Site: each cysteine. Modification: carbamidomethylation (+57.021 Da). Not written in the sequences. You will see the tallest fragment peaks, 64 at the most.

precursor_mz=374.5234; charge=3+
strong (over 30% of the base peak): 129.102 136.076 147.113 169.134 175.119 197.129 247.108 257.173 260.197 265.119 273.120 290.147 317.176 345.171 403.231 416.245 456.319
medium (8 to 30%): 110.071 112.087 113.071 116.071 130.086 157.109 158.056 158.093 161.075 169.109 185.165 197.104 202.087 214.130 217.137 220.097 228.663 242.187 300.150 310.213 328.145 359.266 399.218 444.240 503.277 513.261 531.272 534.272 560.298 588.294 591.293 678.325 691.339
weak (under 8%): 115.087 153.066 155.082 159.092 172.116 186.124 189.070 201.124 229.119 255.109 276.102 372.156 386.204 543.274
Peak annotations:
175.119: y1
290.147: y2
403.231: y3
534.272: y4
591.293: y5
678.325: y6
214.130: b2
345.171: b3
444.240: b4
531.272: b5
588.294: b6
157.109: y1-H2O
158.093: y1-NH3
273.120: y2-NH3
386.204: y3-NH3
197.104: b2-NH3
328.145: b3-NH3
513.261: b5-H2O
317.176: a3
416.245: a4
503.277: a5
560.298: a6
276.102: int. SGM
112.087: R-NH3 immonium
Rank 1: RGMVSGMIDR
Assignment confidence: 99%
Could also be: n/a
Mods: none
Precursor error: +0.2 ppm
Matched intensity: 45%
Bond coverage: 8 of 9
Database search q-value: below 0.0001
Taxon: Fusobacterium nucleatum
Observed mass: 1120.548 Da
Order not fixed by the main ion series: R1-G2

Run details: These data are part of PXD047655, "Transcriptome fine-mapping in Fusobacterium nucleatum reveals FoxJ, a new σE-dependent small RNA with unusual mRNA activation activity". The sample was prepared from Fusobacterium nucleatum subsp. nucleatum ATCC 23726. Digestion was done with trypsin. Instrument = Orbitrap Fusion; fragmentation = HCD.